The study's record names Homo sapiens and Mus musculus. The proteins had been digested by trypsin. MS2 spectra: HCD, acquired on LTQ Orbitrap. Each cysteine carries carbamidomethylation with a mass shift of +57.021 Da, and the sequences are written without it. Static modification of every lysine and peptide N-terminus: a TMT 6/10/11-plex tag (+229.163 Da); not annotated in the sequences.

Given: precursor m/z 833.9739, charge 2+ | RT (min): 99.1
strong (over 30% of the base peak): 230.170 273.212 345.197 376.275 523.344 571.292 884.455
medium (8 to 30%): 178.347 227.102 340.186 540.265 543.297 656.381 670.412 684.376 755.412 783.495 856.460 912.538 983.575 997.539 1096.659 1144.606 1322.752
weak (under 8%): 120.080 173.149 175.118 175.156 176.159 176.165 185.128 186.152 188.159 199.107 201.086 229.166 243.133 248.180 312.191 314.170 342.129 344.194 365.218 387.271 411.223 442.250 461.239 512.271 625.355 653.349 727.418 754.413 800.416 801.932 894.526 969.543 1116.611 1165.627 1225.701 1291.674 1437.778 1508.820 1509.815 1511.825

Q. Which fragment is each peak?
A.
376.275 → y1
523.344 → y2
670.412 → y3
783.495 → y4
912.538 → y5
983.575 → y6
1096.659 → y7
1225.701 → y8
1322.752 → y9
345.197 → b1
442.250 → b2
571.292 → b3
684.376 → b4
755.412 → b5
884.455 → b6
997.539 → b7
1144.606 → b8
1291.674 → b9
894.526 → y5-18
543.297 → a3
656.381 → a4
727.418 → a5
856.460 → a6
969.543 → a7
1116.611 → a8
185.128 → int. IA
199.107 → int. PE-28
201.086 → int. AE
227.102 → int. PE
243.133 → int. EI
314.170 → int. EIA
340.186 → int. PEI
411.223 → int. PEIA
461.239 → int. AELF
540.265 → int. PEIAE
653.349 → int. PEIAEL
120.080 → immonium F
230.170 → intact tag

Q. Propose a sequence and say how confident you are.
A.
* DPEIAELFFK [99%]

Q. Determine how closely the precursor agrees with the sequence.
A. Referenced to the computed m/z of 833.9765, the error is -3.1 ppm.